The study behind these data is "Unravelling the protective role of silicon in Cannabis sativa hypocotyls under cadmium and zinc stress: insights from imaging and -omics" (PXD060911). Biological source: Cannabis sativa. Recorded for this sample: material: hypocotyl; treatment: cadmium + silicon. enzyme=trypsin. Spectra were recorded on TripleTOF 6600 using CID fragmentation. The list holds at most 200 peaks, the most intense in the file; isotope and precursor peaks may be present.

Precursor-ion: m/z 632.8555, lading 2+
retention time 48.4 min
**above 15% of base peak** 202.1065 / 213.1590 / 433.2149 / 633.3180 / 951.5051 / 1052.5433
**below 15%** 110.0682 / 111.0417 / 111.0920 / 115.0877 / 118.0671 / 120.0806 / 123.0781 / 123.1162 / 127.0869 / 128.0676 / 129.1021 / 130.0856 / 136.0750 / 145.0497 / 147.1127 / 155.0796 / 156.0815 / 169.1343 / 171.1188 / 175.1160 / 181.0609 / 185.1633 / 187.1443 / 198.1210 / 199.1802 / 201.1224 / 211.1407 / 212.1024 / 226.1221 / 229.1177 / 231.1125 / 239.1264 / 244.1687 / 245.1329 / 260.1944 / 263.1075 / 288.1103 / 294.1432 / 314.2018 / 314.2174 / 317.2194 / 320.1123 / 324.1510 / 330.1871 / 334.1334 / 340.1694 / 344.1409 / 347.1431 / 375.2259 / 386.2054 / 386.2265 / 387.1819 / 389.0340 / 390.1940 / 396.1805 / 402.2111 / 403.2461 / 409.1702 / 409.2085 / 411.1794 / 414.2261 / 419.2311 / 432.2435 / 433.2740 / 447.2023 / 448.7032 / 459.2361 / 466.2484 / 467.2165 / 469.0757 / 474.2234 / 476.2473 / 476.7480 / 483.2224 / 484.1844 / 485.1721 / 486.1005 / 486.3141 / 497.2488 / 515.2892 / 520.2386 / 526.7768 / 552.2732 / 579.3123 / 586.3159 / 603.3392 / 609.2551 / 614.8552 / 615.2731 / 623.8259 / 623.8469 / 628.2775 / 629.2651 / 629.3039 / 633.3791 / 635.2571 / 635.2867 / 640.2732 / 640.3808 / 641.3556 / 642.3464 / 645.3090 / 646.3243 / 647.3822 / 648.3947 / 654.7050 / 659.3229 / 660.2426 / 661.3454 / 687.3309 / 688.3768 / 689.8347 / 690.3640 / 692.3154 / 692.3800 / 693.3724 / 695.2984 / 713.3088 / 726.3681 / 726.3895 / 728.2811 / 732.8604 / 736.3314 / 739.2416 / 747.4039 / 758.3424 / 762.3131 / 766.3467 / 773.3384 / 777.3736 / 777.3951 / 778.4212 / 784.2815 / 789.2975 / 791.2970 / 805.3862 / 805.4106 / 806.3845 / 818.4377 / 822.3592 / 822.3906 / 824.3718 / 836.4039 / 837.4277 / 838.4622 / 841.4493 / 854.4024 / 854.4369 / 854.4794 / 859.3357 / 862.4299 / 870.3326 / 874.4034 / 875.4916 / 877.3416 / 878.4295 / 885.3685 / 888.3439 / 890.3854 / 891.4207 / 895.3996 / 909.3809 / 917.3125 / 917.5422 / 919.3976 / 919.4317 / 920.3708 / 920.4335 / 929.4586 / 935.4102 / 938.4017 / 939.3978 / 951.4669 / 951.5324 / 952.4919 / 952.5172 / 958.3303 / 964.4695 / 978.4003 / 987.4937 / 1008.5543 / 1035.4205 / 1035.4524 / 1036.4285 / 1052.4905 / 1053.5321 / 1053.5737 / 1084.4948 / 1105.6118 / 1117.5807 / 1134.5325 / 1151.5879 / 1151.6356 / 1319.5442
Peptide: IVTPQFFDGIK, probability 99%
Modified residues: none; Molecular formula: C61H93N13O16; Calculated mass: 1263.6863 Da; Precursor error: +8.0 ppm; Matched intensity: 26%; Bonds covered: 10 of 10; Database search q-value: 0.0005; Order taken from the database: none
Peak labels:
120.0806  imm F
129.1021  y(1)-18
130.0856  y(1)-17
147.1127  y(1)
185.1633  a(2)
213.1590  b(2)
260.1944  y(2)
314.2018  b(3)
317.2194  y(3)
414.2261  y(4)-18
432.2435  y(4)
476.2473  y(8)^2
476.7480  y(8)^2 M+1
526.7768  y(9)^2
579.3123  y(5)
623.8469  p-18^2
726.3895  y(6)
837.4277  y(7)-17
854.4369  y(7)
951.5051  y(8)
987.4937  b(9)-18
1052.5433  y(9)
1151.5879  y(10)